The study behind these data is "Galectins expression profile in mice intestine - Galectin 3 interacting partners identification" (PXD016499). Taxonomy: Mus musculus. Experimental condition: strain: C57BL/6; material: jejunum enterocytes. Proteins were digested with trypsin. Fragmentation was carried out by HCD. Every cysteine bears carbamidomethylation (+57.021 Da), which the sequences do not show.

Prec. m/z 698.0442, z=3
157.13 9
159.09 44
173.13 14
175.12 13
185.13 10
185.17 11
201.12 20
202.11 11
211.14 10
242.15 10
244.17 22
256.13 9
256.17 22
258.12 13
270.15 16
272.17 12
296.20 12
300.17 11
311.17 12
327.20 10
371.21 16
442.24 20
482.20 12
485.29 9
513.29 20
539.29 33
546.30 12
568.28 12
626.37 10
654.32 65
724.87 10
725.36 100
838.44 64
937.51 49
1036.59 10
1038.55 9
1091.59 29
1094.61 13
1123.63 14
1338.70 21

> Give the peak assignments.
725.36 [y7], 654.32 [y6], 838.44 [y8], 937.51 [y9], 159.09 [immonium W], 539.29 [y5], 244.17 [y2], 256.17 [b3], 1338.70 [y14], 442.24 [b4], 513.29 [b5], 371.21 [internal ALW], 258.12 [internal WA], 272.17 [internal LW-28], 300.17 [internal LW], 242.15 [internal LQ], 724.87 [y15-18(2+)], 626.37 [b6], 185.13 [internal AL], 1036.59 [y10], 157.13 [internal AL-28]

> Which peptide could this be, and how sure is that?
AALWALQGGTSVVIAN[Deamidated]GTHPK [99%]